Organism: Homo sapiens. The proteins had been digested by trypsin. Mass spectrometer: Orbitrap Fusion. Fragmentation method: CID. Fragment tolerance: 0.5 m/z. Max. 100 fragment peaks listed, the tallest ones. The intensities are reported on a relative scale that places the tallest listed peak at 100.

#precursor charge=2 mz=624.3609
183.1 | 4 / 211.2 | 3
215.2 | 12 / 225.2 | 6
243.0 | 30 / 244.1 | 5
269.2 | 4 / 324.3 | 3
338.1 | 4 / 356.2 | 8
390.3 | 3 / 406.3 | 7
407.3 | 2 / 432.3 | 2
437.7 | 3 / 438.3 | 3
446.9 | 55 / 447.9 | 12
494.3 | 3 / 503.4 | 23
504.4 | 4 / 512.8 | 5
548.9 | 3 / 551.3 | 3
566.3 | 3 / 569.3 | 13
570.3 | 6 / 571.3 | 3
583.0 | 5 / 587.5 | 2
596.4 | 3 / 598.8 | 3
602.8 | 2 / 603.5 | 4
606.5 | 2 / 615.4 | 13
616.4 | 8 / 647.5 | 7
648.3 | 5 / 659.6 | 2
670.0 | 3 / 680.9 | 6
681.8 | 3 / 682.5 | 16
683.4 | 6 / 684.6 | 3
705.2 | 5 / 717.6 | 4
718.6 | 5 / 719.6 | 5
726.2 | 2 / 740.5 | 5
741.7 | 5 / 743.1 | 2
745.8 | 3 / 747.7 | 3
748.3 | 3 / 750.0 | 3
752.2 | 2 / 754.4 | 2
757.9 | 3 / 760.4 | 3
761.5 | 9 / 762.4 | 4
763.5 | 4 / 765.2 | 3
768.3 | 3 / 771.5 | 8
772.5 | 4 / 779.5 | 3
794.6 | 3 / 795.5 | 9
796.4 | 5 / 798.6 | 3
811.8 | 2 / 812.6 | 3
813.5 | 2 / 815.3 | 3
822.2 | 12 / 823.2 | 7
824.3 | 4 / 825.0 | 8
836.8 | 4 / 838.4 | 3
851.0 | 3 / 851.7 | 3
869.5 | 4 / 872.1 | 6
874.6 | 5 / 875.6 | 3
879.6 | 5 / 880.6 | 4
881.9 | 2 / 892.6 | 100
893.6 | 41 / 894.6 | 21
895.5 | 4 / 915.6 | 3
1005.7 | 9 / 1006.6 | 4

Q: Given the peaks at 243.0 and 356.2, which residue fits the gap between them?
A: Subtraction gives 113.2, which matches the residue mass of leucine or isoleucine (L/I) (113.1).

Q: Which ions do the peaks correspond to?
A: 269.2 = y2 +HL, 406.3 = y3 +H, 569.3 = y4 +Y, 682.5 = y5 +I, 795.5 = y6 +L, 892.6 = y7 +P, 446.9 = y7++, 1005.7 = y8 +L, 503.4 = y8++, 243.0 = b2 +EL, 356.2 = b3 +L, 225.2 = b2-H2O, 215.2 = a2, 615.4 = prec-H2O++, 407.3 = y3 13C, 570.3 = y4 13C, 683.4 = y5 13C, 796.4 = y6 13C, 893.6 = y7 13C, 1006.6 = y8 13C

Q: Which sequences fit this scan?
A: ELLPLIYHHL
Conf.: high, 99%

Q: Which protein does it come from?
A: Treacle protein (TCOF1, Q13428), residues 9 to 18.

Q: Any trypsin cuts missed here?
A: No missed cleavages.